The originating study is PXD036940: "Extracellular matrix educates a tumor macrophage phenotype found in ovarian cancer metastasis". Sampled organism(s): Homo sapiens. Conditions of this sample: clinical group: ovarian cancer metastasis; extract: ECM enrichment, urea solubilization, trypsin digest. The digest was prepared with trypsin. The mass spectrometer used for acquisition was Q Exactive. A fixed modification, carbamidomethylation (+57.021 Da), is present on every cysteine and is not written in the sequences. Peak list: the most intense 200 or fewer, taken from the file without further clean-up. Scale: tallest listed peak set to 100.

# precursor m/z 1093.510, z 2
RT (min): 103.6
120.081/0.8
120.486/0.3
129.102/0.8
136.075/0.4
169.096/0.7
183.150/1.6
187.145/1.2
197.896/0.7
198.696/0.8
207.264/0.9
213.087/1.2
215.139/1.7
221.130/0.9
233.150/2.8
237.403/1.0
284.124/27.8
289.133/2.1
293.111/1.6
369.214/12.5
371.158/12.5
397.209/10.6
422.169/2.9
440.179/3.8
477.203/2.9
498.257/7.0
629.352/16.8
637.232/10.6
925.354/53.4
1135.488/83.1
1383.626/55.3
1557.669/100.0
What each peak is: 233.150 y2, 629.352 y6, 289.133 b2, 925.354 b7, 1135.488 b9, 1557.669 b13, 215.139 y2-H2O, 169.096 internal PA, 213.087 internal PD, 284.124 internal PAD, 371.158 internal SPAD, 397.209 internal PADI, 498.257 internal PADIT, 637.232 internal PDYTC, 120.081 Imm-F, 136.075 Imm-Y
Shortlist:
1. KCPDYTCPITFSSPADITI, good
Elemental formula: C96H148N22O32S2
Matched intensity: 79%
Cleavages seen: 5 of 18
Peptide ends: one end was not made by the enzyme